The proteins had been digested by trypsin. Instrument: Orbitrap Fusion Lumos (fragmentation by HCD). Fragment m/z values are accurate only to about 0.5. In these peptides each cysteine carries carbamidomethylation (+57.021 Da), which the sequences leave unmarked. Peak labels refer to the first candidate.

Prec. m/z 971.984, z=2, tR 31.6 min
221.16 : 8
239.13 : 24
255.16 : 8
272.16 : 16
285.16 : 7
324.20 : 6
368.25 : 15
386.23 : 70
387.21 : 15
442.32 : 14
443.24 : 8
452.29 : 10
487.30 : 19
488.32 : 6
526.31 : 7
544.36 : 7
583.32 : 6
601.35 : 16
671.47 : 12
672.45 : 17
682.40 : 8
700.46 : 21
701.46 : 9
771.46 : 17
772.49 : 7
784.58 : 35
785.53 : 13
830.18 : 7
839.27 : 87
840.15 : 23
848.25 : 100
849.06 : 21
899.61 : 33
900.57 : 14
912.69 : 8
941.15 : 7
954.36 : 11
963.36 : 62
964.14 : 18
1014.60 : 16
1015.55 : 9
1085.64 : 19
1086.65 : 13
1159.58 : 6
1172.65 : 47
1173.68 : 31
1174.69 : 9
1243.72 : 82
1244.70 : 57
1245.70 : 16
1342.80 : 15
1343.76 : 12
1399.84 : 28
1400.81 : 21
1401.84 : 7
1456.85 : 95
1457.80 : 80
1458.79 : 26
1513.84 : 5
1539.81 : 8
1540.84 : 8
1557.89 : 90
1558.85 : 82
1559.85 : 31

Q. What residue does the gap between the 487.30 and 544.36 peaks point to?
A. The gap equals 57.06 and corresponds to glycine (G), which has a residue mass of 57.02.

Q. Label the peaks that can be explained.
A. a2 (221.16) | y2-NH3 (255.16) | y2 (272.16) | b3-H2O (368.25) | b3 (386.23) | b3 isotope (387.21) | y4 (442.32) | b4 (487.30) | b4 isotope (488.32) | b5-H2O (526.31) | b5 (544.36) | b6-H2O (583.32) | b6 (601.35) | y6 (671.47) | a7 (672.45) | b7-H2O (682.40) | b7 (700.46) | b7 isotope (701.46) | b8 (771.46) | b8 isotope (772.49) | y7 (784.58) | y7 isotope (785.53) | y17(2+) (848.25) | y8 (899.61) | y8 isotope (900.57) | y18-H2O(2+) (912.69) | precursor-H2O(2+) (963.36) | y9 (1014.60) | y9 isotope (1015.55) | y10 (1085.64) | y10 isotope (1086.65) | b12 (1159.58) | y11 (1172.65) | y11 isotope (1173.68) | y12 (1243.72) | y12 isotope (1244.70) | y13 (1342.80) | y13 isotope (1343.76) | y14 (1399.84) | y14 isotope (1400.81) | y15 (1456.85) | y15 isotope (1457.80) | y16-H2O (1539.81) | b16-H2O or y16-NH3 (1540.84) | y16 (1557.89)

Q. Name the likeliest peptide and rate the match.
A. TFHTGGVASADDITQGLPR - 99%

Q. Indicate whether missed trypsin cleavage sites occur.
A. None present.

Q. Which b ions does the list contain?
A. b3, b4, b5, b6, b7, b8 and b12.

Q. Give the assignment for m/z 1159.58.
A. The peak at m/z 1159.58 belongs to b12, i.e. the first 12 residues (TFHTGGVASADD), charge 1+.

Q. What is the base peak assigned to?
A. Peak m/z 848.25 -> y17(2+): the last 17 residues (HTGGVASADDITQGLPR), charge 2+.